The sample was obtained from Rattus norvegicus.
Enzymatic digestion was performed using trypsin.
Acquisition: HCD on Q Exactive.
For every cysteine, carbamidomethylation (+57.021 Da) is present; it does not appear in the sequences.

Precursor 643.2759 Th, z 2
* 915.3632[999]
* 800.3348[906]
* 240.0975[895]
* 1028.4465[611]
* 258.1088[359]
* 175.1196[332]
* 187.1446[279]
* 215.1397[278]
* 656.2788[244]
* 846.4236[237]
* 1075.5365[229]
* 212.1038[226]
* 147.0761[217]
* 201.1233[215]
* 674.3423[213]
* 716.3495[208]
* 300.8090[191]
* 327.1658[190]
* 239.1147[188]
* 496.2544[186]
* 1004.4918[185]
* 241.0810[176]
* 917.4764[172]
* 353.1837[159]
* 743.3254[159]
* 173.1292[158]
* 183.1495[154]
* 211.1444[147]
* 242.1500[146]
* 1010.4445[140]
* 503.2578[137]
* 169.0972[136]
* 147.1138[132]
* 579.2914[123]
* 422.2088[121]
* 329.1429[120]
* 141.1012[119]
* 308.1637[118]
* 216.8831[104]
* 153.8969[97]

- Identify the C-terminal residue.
  Arginine, symbol R.

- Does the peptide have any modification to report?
  None to report.

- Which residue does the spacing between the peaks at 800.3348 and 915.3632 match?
  The difference is 115.0284, which corresponds to aspartate (D), residue mass 115.0269.

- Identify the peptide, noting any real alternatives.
  EQLDGSCSFSR
Match confidence: 99%
Not ruled out: none in contention

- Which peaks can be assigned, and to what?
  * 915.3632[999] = y8
* 800.3348[906] = y7
* 240.0975[895] = b2-H2O
* 1028.4465[611] = y9
* 258.1088[359] = b2
* 175.1196[332] = y1
* 187.1446[279] = n/a
* 215.1397[278] = n/a
* 656.2788[244] = y5
* 846.4236[237] = n/a
* 1075.5365[229] = n/a
* 212.1038[226] = n/a
* 147.0761[217] = n/a
* 201.1233[215] = n/a
* 674.3423[213] = n/a
* 716.3495[208] = n/a
* 300.8090[191] = n/a
* 327.1658[190] = n/a
* 239.1147[188] = n/a
* 496.2544[186] = y4
* 1004.4918[185] = n/a
* 241.0810[176] = b2-NH3
* 917.4764[172] = n/a
* 353.1837[159] = b3-H2O
* 743.3254[159] = y6
* 173.1292[158] = n/a
* 183.1495[154] = n/a
* 211.1444[147] = n/a
* 242.1500[146] = int(QL)
* 1010.4445[140] = y9-H2O
* 503.2578[137] = n/a
* 169.0972[136] = n/a
* 147.1138[132] = n/a
* 579.2914[123] = n/a
* 422.2088[121] = n/a
* 329.1429[120] = n/a
* 141.1012[119] = n/a
* 308.1637[118] = n/a
* 216.8831[104] = n/a
* 153.8969[97] = n/a

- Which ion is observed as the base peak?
  Peak at m/z 915.3632, assigned y8: the last 8 residues (DGSCSFSR), charge 1+.

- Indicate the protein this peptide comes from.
  Cap binding complex dependent translation initiation factor (Ctif, D3ZD47), residues 67 to 77.

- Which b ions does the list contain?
  b2.